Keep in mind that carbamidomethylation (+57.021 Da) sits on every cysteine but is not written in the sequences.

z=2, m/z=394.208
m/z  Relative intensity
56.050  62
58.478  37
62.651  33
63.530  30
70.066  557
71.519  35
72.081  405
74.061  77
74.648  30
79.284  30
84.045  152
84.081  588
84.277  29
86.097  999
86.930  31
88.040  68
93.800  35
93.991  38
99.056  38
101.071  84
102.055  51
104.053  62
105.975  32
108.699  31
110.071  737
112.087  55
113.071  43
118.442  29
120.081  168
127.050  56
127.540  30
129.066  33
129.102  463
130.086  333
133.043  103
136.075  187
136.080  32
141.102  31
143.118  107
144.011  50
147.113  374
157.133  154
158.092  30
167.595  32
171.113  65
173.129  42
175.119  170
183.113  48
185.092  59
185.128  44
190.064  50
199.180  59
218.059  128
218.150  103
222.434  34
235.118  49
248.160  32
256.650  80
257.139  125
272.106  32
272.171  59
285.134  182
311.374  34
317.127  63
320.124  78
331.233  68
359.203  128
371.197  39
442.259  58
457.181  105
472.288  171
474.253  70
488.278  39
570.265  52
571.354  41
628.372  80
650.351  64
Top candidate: HFGDLAK
Estimated confidence: fairly high, 90%
Chemical formula: C36H54N10O10
Explained intensity: 50%
Organism: Sparus aurata
Neutral mass: 786.401 Da
Order not fixed by the main ion series: G3-D4
Annotation: immonium K-NH3 (84.081) | immonium L/I (86.097) | immonium D (88.040) | immonium H (110.071) | immonium F (120.081) | y1-H2O (129.102) | y1-NH3 (130.086) | y1 (147.113) | y2 (218.150) | a2 (257.139) | b2 (285.134) | internal-FGD (320.124) | y3 (331.233) | b4 (457.181) | b5 (570.265) | y6 (650.351)

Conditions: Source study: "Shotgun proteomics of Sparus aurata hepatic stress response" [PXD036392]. Derived from Sparus aurata. Sample conditions: material: liver; trial: net handling; time: 45 days. Digestion: trypsin. Instrument | Q Exactive.